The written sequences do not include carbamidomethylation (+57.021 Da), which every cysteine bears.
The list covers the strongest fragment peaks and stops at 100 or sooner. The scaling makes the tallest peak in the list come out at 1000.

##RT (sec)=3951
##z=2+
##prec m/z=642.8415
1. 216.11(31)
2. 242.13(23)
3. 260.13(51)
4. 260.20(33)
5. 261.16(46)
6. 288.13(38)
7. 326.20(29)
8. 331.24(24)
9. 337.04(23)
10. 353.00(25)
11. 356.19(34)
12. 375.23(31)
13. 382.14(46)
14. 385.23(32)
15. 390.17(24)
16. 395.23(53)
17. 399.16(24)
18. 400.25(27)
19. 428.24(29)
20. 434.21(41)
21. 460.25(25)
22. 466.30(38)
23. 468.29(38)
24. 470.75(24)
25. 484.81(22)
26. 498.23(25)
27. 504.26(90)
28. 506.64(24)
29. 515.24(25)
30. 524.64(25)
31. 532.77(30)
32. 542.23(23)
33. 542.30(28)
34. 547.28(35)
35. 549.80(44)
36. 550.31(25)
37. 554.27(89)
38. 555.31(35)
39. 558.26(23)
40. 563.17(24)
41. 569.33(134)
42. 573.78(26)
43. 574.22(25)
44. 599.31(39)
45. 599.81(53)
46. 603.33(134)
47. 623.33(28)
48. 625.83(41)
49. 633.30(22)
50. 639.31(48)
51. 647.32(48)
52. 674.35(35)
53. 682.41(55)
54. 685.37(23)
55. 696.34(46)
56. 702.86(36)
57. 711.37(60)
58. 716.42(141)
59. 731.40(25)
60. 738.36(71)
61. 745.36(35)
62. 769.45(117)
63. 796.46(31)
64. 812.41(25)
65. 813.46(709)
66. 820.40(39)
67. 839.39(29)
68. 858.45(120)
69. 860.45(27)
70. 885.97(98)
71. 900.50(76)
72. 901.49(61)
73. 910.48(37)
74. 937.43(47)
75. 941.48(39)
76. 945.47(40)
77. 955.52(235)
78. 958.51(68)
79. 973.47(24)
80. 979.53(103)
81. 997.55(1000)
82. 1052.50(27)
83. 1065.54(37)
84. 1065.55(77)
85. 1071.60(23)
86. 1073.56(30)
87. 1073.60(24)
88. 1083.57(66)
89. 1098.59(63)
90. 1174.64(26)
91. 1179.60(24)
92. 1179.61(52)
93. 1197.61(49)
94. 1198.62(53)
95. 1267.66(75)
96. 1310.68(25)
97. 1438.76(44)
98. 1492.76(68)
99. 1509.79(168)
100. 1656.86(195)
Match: WTPSPLVEDLK
Estimated probability: 0.99
Formula: C60H93N13O18; Theoretical neutral mass: 1283.6762 Da; Precursor error: -6.0 ppm; Explained intensity: 41%; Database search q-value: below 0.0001; Neutral mass: 1283.668 Da; Order taken from the database: L10-K11
Fragment assignments: y2 (260.20), y3 (375.23), y4 (504.26), y5 (603.33), y6 (716.42), y7 (813.46), y8 (900.50), y9 (997.55), y10 (1098.59), y10²⁺ (549.80), b2 (288.13), b8 (910.48), y7-NH3 (796.46), y9-H2O (979.53), a2 (260.13), internal PSPL (395.23), internal PSPLVE (623.33)

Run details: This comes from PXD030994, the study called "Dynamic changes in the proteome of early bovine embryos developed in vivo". Taxon: Bos taurus. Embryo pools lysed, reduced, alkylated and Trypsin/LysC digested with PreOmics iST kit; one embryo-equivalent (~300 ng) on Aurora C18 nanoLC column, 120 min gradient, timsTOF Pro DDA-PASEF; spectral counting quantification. Conditions of this sample: strain: Holstein (donor dams); material: pooled embryos; setting: developed in vivo; time: blastocyst. The digest was prepared with trypsin. The mass spectrometer used for acquisition was timsTOF Pro.